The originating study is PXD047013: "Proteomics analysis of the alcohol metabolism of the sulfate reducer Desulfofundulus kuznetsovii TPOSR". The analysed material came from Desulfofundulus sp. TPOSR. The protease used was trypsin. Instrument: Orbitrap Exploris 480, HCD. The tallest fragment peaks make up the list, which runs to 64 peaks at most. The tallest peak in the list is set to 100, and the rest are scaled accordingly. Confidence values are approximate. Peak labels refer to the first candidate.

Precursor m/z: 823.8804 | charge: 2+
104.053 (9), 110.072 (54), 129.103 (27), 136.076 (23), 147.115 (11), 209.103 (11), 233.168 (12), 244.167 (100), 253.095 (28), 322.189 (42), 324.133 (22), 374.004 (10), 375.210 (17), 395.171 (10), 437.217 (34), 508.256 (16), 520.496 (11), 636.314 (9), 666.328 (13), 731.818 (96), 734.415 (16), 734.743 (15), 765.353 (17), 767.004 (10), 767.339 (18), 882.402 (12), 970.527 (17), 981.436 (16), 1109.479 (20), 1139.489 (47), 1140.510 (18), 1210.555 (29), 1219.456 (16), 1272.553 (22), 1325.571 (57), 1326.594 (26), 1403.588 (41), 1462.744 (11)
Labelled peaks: y1 +K at 147.115, y2 +P at 244.167, y3 +M at 375.210, y5 +QY at 666.328, y7 +TD at 882.402, y10 +GAE at 1139.489, y11 +A at 1210.555, y12 +D at 1325.571, y13++ +H at 731.818, y14++ +A at 767.339, b3 +IAH at 322.189, b4 +D at 437.217, b5 +A at 508.256, b7 +GA at 636.314, b8 +E at 765.353, b10 +TD at 981.436, b11 +Q at 1109.479, b12 +Y at 1272.553, b13 +M at 1403.588, y1-H2O at 129.103, int AH at 209.103, int HD at 253.095, int AHD at 324.133, int AHDA at 395.171, Imm-M at 104.053, Imm-H at 110.072, Imm-Y at 136.076
Peptide: IAHDAGAETDQYMPK [confident]
Mods: none
Molecular formula: C70H107N19O25S
Error: +3.4 ppm
Share of listed intensity explained: 83%
Bond coverage: 12 of 14
Source protein: Aminodeoxyfutalosine synthase (mqnE, A0A1M6J679)